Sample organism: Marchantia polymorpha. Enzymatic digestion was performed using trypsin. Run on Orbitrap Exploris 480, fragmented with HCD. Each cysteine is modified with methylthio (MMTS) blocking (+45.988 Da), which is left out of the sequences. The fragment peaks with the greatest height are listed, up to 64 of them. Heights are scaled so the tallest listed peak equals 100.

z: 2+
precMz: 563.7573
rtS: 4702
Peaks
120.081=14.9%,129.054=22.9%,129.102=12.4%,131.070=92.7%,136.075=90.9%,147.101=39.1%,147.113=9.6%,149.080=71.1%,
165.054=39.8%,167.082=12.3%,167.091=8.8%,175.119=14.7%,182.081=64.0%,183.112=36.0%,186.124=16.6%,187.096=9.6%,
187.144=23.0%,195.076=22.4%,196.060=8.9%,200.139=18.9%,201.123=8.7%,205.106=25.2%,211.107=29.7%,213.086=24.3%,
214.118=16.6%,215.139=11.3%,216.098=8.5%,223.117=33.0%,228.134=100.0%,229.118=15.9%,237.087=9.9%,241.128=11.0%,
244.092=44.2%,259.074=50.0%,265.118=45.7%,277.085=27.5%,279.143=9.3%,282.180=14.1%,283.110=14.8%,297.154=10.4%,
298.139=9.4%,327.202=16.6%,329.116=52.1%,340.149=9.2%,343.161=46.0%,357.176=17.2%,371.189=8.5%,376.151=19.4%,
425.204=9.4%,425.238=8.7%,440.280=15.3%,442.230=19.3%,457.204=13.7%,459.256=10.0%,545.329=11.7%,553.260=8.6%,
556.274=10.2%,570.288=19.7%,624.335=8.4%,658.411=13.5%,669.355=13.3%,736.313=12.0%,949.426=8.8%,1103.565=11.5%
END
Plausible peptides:
1) INVDQVEM[Oxidation]Y [0.99]
Mods: oxidation on M8
Theoretical neutral mass: 1125.5012 Da
Matched intensity: 40%
Cleavages seen: 7 of 8
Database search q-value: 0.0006
Protein match: Uncharacterized protein (AXG93_399s1250, A0A176WL04)
Protein positions: 1995-2003
Organism: Marchantia polymorpha
Observed mass: 1125.500 Da
Peptide ends: one end was not made by the enzyme
Residues the ladder does not order: I1-N2
Matched peaks: 136.075: imm(Y), 182.081: y1+, 200.139: a2+, 211.107: b2-NH3+, 228.134: b2+, 265.118: y2-CH4SO+, 327.202: b3+, 329.116: y2+, 343.161: int. VDQ, 357.176: int. QVE, 376.151: int. VEM[Oxidation], 425.204: b4-NH3+, 442.230: b4+, 457.204: int. NVDQ, 553.260: b5-NH3+, 570.288: b5+, 669.355: b6+, 736.313: y6-CH4SO+, 949.426: y8-CH4SO+